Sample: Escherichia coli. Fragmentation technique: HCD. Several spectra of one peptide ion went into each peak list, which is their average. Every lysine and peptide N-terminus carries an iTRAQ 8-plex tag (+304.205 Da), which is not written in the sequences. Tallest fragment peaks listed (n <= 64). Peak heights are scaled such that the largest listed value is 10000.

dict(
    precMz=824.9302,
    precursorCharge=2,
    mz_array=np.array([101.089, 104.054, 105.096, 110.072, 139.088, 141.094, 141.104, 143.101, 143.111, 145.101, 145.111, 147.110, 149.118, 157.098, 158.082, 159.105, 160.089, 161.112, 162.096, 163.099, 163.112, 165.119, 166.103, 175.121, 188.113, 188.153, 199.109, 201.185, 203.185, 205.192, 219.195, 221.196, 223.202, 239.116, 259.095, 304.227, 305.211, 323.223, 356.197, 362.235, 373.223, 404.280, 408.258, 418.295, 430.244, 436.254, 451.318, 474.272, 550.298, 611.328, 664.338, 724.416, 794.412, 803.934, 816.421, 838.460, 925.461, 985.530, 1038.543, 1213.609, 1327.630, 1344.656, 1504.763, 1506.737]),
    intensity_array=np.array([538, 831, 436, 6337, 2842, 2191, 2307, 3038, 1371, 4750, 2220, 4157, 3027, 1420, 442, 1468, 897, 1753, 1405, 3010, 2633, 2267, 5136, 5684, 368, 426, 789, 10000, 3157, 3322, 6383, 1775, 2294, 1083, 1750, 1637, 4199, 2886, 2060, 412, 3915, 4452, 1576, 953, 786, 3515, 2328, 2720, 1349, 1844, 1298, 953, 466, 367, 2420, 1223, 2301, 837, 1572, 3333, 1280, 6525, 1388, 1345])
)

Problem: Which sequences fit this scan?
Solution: {"MNNFNLHTPTR": "99%"}

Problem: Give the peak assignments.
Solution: 104.054 imm(M), 110.072 imm(H), 175.121 y1, 305.211 tag ion, 356.197 y3-NH3, 373.223 y3, 408.258 a1, 436.254 b1, 474.272 y4, 550.298 b2, 611.328 y5, 664.338 b3, 724.416 y6, 816.421 precursor-NH3^2, 838.460 y7, 925.461 b5, 985.530 y8, 1038.543 b6, 1213.609 y10

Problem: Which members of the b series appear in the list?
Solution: b1, b2, b3, b5 and b6.

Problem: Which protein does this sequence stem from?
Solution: NADPH-dependent aldehyde reductase YqhD (yqhD, Q46856), residues 1 to 11.

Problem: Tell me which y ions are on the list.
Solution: y1, y3, y4, y5, y6, y7, y8 and y10.

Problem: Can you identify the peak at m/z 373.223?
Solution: m/z 373.223 represents y3, namely the last 3 residues (PTR), charge 1+.